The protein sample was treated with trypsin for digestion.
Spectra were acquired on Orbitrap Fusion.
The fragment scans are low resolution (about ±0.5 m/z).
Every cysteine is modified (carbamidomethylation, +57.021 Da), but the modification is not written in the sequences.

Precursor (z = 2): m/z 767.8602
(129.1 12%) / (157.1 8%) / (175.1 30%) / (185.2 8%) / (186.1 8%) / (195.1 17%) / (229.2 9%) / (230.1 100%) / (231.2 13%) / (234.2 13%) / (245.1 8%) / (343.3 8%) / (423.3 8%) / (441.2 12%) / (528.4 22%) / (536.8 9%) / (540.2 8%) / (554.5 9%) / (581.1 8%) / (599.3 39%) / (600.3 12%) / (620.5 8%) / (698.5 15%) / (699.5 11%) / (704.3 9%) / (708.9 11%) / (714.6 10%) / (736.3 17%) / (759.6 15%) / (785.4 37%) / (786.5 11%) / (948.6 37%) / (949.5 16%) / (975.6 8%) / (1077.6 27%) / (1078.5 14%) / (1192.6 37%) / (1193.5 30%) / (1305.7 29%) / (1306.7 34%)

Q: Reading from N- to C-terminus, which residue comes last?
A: R, arginine.

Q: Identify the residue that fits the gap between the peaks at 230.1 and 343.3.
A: The gap equals 113.2 and corresponds to leucine or isoleucine (L/I), which has a residue mass of 113.1.

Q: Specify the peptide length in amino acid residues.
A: It has 13 residues.

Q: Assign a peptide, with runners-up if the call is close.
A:
* TQLDEYSVASHER (0.99)

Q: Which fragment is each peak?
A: 175.1 = y1 | 528.4 = y4 | 599.3 = y5 | 698.5 = y6 | 785.4 = y7 | 948.6 = y8 | 1077.6 = y9 | 1192.6 = y10 | 1305.7 = y11 | 230.1 = b2 | 343.3 = b3 | 157.1 = y1-H2O | 423.3 = y3-H2O | 441.2 = y3 or b4-NH3 | 600.3 = y5 isotope | 786.5 = y7 isotope | 949.5 = y8 isotope | 1078.5 = y9 isotope | 1193.5 = y10 isotope

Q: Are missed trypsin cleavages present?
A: Missed cleavages: none.

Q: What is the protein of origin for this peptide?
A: Acyl-CoA dehydrogenase (MSMEG_4833, A0R1Q1), residues 165 to 177.